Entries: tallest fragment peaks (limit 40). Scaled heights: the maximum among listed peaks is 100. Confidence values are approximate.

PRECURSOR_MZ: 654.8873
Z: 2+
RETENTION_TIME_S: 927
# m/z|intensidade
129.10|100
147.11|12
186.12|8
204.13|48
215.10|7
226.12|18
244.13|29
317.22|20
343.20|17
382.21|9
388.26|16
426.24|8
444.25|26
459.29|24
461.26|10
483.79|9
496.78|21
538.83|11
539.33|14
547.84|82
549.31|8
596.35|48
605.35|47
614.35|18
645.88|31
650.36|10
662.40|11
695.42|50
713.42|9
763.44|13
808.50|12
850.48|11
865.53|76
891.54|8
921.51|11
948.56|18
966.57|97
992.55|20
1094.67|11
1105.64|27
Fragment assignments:
y1 +K: 147.11
y2 +G: 204.13
y3 +I: 317.22
y4 +A: 388.26
y5 +A: 459.29
y6 +H: 596.35
y7 +V: 695.42
y8 +I: 808.50
y9 +G: 865.53
y10 +T: 966.57
y10++: 483.79
y11 +K: 1094.67
y11++: 547.84
y12++ +D: 605.35
b2 +VD: 215.10
b3 +K: 343.20
b4 +T: 444.25
b6 +GI: 614.35
b7 +V: 713.42
b8 +H: 850.48
b9 +A: 921.51
b9++: 461.26
b10 +A: 992.55
b10++: 496.78
b11 +I: 1105.64
y1-H2O: 129.10
y2-H2O: 186.12
y10-H2O: 948.56
y11-H2O++: 538.83
y11-NH3++: 539.33
b4-H2O: 426.24
parent-H2O++: 645.88
DK internal: 244.13
Putative peptide: VDKTGIVHAAIGK - confident, 99%
Precursor mass error: +3.0 ppm; Share of listed intensity explained: 92%; Bond coverage: 12 of 12; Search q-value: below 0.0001; Protein match: Large ribosomal subunit protein uL1 (rplA, F0RA33); Precursor neutral mass: 1307.760 Da; Residues whose order the peaks leave open: none

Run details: The study covers Cellulophaga lytica and Pseudosulfitobacter pseudonitzschiae. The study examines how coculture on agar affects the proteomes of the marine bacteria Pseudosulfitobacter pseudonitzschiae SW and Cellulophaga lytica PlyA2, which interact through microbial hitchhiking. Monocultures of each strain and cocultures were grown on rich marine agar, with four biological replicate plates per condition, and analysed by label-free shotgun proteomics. Conditions of this sample: material: cells from agar colonies; medium: RMAR agar (1.2% agar). Digestion: trypsin. Instrument: Orbitrap Exploris 480; fragmentation: HCD.